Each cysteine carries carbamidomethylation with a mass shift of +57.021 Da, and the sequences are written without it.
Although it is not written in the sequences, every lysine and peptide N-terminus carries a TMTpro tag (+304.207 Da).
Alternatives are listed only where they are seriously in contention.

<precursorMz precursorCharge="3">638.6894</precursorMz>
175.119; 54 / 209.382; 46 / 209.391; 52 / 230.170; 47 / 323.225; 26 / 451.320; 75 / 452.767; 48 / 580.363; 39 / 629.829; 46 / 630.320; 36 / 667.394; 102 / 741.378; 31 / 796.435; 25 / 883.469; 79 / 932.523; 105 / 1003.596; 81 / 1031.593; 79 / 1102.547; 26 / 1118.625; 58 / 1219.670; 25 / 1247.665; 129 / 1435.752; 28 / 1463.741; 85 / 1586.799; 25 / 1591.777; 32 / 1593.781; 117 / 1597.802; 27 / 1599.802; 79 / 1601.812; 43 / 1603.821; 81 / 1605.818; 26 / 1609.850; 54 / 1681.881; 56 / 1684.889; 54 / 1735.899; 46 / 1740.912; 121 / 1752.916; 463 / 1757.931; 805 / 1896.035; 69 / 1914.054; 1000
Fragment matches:
451.320 y1 +K
580.363 y2 +E
667.394 y3 +S
796.435 y4 +E
883.469 y5 +S
932.523 b5
1031.593 b6 +V
1118.625 b7 +S
1247.665 b8 +E
1463.741 b10 +SE
1003.596 a6
1219.670 a8
1435.752 a10
1914.054 parent
Candidate peptides: {"RQQQSVSESEK": 0.99}
PTMs: only the fixed ones | Chemical formula: C67[13C]14H138N20[15N]4O28 | Calculated monoisotopic mass: 1913.0463 Da | Share of listed intensity explained: 43% | Backbone bonds with an ion: 6 of 10 | Organism: Python bivittatus | Measured neutral mass: 1913.046 Da | Order not shown by the fragments: R1-S5

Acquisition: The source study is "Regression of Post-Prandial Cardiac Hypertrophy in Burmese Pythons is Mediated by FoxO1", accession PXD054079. The specimen is from Python bivittatus. The sample: material: heart ventricle tissue; mixed: pooled feeding timepoints (TMT multiplex). Digest: trypsin. The measurements were made on Q Exactive HF-X. Where isotope peaks gave a fragment's charge, it was converted to its singly charged m/z.